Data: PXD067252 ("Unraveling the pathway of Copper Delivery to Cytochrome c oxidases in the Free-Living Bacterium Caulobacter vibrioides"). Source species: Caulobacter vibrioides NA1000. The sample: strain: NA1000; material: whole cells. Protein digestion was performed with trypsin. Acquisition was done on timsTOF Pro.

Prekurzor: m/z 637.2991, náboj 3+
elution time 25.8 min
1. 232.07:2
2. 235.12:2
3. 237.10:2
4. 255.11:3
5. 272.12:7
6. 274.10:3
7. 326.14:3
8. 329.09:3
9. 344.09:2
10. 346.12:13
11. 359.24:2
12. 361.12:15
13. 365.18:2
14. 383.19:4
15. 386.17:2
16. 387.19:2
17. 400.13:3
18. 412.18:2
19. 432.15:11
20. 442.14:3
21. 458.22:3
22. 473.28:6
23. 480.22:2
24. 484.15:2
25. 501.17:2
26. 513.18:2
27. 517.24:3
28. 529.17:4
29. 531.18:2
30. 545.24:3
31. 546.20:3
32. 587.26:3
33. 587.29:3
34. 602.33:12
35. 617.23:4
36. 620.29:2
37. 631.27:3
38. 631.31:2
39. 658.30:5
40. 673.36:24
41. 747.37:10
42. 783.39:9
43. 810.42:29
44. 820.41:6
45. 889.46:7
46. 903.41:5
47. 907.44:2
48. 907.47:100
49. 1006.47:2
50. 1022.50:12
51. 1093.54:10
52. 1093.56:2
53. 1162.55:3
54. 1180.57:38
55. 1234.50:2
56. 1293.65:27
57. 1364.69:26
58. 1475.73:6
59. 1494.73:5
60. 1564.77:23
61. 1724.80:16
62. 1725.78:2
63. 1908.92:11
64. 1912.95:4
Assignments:
y3 +LAR	359.24
y4 +N	473.28
y5 +E	602.33
y6 +A	673.36
y7 +H	810.42
y8 +P	907.47
y9 +D	1022.50
y10 +A	1093.54
y11 +S	1180.57
y12 +L	1293.65
y13 +A	1364.69
y14++ +E	747.37
y15 +A	1564.77
y16 +C[+57.0215]	1724.80
b3 +NAC[+57.0215]	346.12
b5 +AE	546.20
b6 +A	617.23
y8-H2O	889.46
y11-H2O	1162.55
y14-H2O	1475.73
b3-NH3	329.09
b4-NH3	400.13
b5-NH3	529.17
int AC[+57.0215]	232.07
int PH	235.12
int AEA	272.12
int SAD	274.10
int C[+57.0215]AE	361.12
int LSAD	387.19
int AC[+57.0215]AE	432.15
Leading candidate: NAC[+57.0215]AEALSADPHAENLAR (firm, 99%)
Modified residues: carbamidomethylation on C3; Formula: C77H124N26O29S; Precursor mass error: +0.3 ppm; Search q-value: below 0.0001; Species: Caulobacter vibrioides; Neutral mass: 1908.875 Da